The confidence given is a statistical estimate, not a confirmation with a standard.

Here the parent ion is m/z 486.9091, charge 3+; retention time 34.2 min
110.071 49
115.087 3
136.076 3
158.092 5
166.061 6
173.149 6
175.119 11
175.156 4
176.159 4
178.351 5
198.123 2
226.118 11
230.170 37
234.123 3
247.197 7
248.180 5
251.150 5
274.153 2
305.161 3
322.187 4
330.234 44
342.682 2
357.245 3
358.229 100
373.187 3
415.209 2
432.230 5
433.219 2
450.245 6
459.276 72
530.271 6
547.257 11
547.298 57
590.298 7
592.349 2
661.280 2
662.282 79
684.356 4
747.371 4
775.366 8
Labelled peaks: 175.119: y1 +R, 322.187: y2 +F, 450.245: y3 +Q, 547.298: y4 +P, 274.153: y4^2, 684.356: y5 +H, 342.682: y5^2, 432.230: b2 +(tmt)-SD, 547.257: b3 +D, 662.282: b4 +D, 775.366: b5 +I, 158.092: y1-NH3, 305.161: y2-NH3, 433.219: y3-NH3, 530.271: y4-NH3, 747.371: a5, 198.123: PQ-CO internal, 226.118: PQ internal, 251.150: IH internal, 373.187: PQF internal, 110.071: immonium H, 230.170: cleaved tag
Rank 1: (tmt)-SDDDIHPQFR, probability 99%
Mods: a TMT 6/10/11-plex tag on the N-terminus
Formula: C60[13C]4H96N17[15N]O21
Intensity explained: 53%
Backbone bonds with an ion: 8 of 9
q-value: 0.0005
Organism: Homo sapiens

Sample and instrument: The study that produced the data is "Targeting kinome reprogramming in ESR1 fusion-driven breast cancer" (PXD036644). The study's record names Homo sapiens and Mus musculus. Sample conditions: material: patient-derived xenograft tumor; clinical group: ER-positive breast cancer; fraction: 05. Enzyme: trypsin. Acquisition: HCD on LTQ Orbitrap.